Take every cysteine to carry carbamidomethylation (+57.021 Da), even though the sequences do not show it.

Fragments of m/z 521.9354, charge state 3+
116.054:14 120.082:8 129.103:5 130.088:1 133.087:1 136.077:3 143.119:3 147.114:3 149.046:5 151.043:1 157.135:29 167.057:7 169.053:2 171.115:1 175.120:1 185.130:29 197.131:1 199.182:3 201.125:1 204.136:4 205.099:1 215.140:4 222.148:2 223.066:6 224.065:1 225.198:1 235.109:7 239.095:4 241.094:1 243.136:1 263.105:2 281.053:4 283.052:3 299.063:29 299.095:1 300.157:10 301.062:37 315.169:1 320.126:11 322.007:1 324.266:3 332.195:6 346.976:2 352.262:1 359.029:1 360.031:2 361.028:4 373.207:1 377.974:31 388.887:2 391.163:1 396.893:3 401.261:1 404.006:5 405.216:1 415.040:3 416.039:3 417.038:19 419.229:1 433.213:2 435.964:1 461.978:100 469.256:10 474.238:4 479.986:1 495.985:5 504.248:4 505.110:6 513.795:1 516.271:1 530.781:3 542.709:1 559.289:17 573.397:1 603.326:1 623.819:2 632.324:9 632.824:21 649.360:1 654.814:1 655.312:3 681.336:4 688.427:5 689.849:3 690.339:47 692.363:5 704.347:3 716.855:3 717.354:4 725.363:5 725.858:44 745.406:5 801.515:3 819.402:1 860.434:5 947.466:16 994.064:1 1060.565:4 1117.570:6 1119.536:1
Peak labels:
y1	147.11
y2	204.14
y3	332.20
y4	469.26
y5	632.32
y6	745.41
y6²⁺	373.21
y7	860.43
y8	947.47
y8²⁺	474.24
y9²⁺	530.78
y10	1117.57
y10²⁺	559.29
y11²⁺	632.82
y12²⁺	690.34
y13²⁺	725.86
b2	185.13
b3	300.16
b5	504.25
b8	819.40
y1-H2O	129.10
y1-NH3	130.09
y3-NH3	315.17
y11-H2O²⁺	623.82
y12-H2O²⁺	681.34
y13-H2O²⁺	716.86
a2	157.14
internal GL-CO	143.12
internal GL	171.12
internal LS	201.13
internal FG	205.10
internal DF-CO	235.11
internal DF	263.11
internal DFG	320.13
internal ADFG	391.16
internal FGLS	405.22
internal DFGL	433.21
imm(F)	120.08
imm(Y)	136.08
y13-H2O²⁺ M+1	717.35
Candidate peptides:
1) IADFGLSN(+0.98)LYHQGK (99%)
Modified residues: deamidation on N8
Elemental formula: C71H106N18O22
Matched intensity: 48%
Species: Homo sapiens
Observed mass: 1562.784 Da
Residues the ladder does not order: none

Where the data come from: organism=Homo sapiens. The protein sample was treated with trypsin for digestion. Precursor fragmentation: HCD.